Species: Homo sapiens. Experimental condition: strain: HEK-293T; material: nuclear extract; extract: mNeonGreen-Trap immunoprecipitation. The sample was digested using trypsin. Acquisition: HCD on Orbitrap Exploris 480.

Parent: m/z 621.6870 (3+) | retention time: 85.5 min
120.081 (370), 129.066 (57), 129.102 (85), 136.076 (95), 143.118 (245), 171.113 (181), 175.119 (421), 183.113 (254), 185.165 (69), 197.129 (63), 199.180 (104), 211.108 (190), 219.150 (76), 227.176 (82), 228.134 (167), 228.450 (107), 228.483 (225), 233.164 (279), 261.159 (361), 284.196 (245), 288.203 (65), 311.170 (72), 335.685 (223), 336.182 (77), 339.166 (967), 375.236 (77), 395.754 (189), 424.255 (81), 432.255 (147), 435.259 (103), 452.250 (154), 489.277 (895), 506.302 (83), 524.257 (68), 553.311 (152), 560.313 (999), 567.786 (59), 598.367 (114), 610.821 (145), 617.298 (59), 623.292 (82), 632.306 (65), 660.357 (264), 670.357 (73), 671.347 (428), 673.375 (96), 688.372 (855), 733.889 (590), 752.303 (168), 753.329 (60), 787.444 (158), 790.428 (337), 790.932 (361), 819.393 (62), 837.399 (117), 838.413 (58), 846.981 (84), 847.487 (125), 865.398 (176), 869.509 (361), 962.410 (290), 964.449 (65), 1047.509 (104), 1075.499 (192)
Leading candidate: GLLLFVDEADAFLRKR
ID confidence: near certain, 99%
Modifications: none
Chemical formula: C86H139N23O23
Calculated mass: 1862.0414 Da
Error: -1.2 ppm
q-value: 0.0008
Observed mass: 1862.039 Da
Order not shown by the fragments: G1-L2, E8-D10, A11-K15
What each peak is:
| m/z | ion |
|---|---|
| 120.081 | immonium F |
| 143.118 | a2 |
| 171.113 | b2 |
| 175.119 | y1 |
| 284.196 | b3 |
| 395.754 | y6++ |
| 553.311 | y9++ |
| 610.821 | y10++ |
| 660.357 | y11++ |
| 733.889 | y12++ |
| 790.428 | y13++ |
| 790.932 | y13++ iso1 |
| 846.981 | y14++ |
| 847.487 | y14++ iso1 |